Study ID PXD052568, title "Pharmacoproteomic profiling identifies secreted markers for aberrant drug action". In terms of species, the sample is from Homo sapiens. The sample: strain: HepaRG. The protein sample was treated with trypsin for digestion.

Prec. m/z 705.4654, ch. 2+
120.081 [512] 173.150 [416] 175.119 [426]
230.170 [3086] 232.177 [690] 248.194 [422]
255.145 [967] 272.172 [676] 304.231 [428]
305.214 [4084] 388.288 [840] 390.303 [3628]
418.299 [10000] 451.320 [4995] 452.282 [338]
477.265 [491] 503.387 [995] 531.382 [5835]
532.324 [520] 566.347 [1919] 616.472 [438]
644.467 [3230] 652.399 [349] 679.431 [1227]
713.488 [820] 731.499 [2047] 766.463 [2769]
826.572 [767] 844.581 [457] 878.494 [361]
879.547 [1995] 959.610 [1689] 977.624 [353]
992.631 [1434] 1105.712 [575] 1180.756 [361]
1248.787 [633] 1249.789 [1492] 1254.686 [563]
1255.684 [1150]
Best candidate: (tmtpro)-LILSLDK(tmtpro)
Confidence in the match: 0.70
Next best: (tmtpro)-ILLSLDK(tmtpro) - 0.15; (tmtpro)-LLISLDK(tmtpro) - 0.15
Leucine and isoleucine cannot be told apart here.
Observed mass: 1408.916 Da
Peak labels for the first candidate: 451.32 is y1 | 566.35 is y2 | 679.43 is y3 | 766.46 is y4 | 879.55 is y5 | 992.63 is y6 | 418.30 is b1 | 531.38 is b2 | 644.47 is b3 | 731.50 is b4 | 844.58 is b5 | 959.61 is b6 | 713.49 is b4-H2O | 826.57 is b5-H2O | 390.30 is a1 | 503.39 is a2 | 616.47 is a3 | 305.21 is cleaved tag